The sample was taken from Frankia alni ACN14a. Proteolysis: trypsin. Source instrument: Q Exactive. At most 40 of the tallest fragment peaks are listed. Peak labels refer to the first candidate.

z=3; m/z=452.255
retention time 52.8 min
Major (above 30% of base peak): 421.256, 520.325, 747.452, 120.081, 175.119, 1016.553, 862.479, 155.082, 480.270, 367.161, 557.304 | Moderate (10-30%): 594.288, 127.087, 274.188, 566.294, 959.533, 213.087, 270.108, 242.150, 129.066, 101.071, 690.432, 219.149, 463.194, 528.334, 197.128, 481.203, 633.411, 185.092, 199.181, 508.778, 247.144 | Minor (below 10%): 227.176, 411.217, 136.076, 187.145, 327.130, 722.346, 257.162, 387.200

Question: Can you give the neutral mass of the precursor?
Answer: Neutral mass = 3 × (m/z − 1.00728) = 1353.743 Da.

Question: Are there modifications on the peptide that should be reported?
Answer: No, none to report.

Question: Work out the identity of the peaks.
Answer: 421.256 -> y3, 520.325 -> y4, 747.452 -> y7, 120.081 -> imm. F, 175.119 -> y1, 1016.553 -> y10, 862.479 -> y8, 155.082 -> PG internal, 480.270 -> y9 2+, 367.161 -> PGPD internal, 557.304 -> y11 2+, 127.087 -> PG-CO internal, 274.188 -> y2, 959.533 -> y9, 213.087 -> PD internal, 270.108 -> GPD internal, 242.150 -> b3, 129.066 -> b2, 101.071 -> a2, 690.432 -> y6, 219.149 -> VF-CO internal, 481.203 -> PGPDGG internal, 633.411 -> y5, 185.092 -> PD-CO internal, 508.778 -> y10 2+, 247.144 -> VF internal, 327.130 -> GPDG internal, 722.346 -> b9, 257.162 -> y2-NH3

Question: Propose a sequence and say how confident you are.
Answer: GAIPGPDGGLVFVR - almost certain